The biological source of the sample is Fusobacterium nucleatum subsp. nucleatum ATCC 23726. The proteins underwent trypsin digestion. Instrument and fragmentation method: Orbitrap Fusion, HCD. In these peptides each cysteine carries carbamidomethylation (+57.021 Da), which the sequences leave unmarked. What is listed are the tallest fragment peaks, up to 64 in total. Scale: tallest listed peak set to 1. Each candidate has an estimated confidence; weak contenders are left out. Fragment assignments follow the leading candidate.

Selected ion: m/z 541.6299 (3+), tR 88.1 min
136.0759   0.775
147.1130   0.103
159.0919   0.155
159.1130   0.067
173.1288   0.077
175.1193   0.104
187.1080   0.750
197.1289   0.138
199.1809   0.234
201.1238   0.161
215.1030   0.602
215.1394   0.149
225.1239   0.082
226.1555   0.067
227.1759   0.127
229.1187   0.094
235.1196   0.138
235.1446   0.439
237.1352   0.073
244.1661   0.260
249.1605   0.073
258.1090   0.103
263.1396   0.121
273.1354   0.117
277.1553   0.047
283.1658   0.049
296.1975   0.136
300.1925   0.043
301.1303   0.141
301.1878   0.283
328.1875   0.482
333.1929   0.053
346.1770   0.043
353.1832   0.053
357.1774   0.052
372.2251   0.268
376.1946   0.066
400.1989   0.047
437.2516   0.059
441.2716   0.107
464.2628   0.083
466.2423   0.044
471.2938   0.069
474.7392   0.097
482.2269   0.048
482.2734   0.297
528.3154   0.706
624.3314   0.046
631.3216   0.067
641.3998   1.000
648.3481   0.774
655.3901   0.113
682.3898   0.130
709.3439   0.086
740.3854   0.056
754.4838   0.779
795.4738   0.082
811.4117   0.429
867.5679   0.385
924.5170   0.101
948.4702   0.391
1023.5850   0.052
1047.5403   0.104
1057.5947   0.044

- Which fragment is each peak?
  y(1) +R: 175.1193
y(5): 648.3481
y(6) +Y: 811.4117
y(7) +H: 948.4702
y(7)++: 474.7392
y(8) +V: 1047.5403
y(10)++ +SL: 624.3314
b(2) +VY: 263.1396
y(5)-NH3: 631.3216
a(2): 235.1446
internal-SLV: 300.1925
internal-VHY: 400.1989
internal-SLVH: 437.2516
imm. Y: 136.0759

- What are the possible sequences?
  VYLSLVHYPVYNR - 0.99
Probably mixed in: ELGAEVVEISLPHTK [z=3] - y(1) 147.1130, y(4) 482.2734, y(6) 682.3898, y(7) 795.4738, y(8) 924.5170, y(9) 1023.5850